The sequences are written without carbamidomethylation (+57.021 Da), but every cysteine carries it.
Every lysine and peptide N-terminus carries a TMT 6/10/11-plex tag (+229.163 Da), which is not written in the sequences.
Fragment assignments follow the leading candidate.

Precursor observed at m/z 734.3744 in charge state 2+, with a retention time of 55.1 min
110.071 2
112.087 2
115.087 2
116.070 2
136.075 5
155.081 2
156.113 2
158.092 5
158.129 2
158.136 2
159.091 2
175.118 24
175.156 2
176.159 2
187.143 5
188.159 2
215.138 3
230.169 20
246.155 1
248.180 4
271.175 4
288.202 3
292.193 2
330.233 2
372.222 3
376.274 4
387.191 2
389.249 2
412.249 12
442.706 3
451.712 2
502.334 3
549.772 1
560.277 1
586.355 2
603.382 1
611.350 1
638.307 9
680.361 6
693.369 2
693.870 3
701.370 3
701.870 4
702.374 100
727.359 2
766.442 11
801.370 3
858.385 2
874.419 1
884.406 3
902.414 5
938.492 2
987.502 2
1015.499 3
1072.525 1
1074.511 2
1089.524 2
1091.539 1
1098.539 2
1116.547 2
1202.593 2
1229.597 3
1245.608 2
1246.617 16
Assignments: 175.118 is y1 | 288.202 is y2 | 389.249 is y3 | 502.334 is y4 | 603.382 is y5 | 766.442 is y6 | 938.492 is y8 | 1091.539 is y9 | 158.092 is y1-NH3 | 271.175 is y2-NH3 | 372.222 is y3-NH3 | 586.355 is y5-NH3 | 1074.511 is y9-NH3 | 801.370 is b5-CH4SO | 902.414 is b6-CH4SO | 1015.499 is b7-CH4SO | 1116.547 is b8-CH4SO | 638.307 is b9-H2O++ | 702.374 is prec-CH4SO++ | 110.071 is H immonium | 112.087 is R-NH3 immonium | 136.075 is Y immonium | 230.169 is tag ion
Proposed peptide: M[Oxidation]H[Oxidation]GDYTLTLR (confidence 90%)
Mods: oxidation on M1 and oxidation on H2; Formula: C60[13C]4H103N16[15N]O20S; Intensity explained: 64%; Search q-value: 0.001; Species: Mus musculus; Stretches of unproven order: G3-D4

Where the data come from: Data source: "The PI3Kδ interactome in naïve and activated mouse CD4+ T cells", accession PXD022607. The sample originates from Mus musculus. Affinity purification of biotin-tagged PI3K p110δ from primary mouse CD4+ T cells, compared with control purifications from BirA-only mice, identifies the p110δ interactome. Purifications from unstimulated and TCR-stimulated cells were compared, and the interactome of naïve CD4+ T cells was compared with that of IL-2-expanded T cell blasts. Three independent experiments were TMT10plex-labelled and pooled. Conditions of this sample: material: CD4+ T cell blasts; extract: streptavidin affinity purification; mixed: p110δ-AviTag vs control pull-down, unstimulated vs TCR-stimulated. The digesting enzyme was trypsin. Which instrument and fragmentation? Q Exactive Plus and HCD.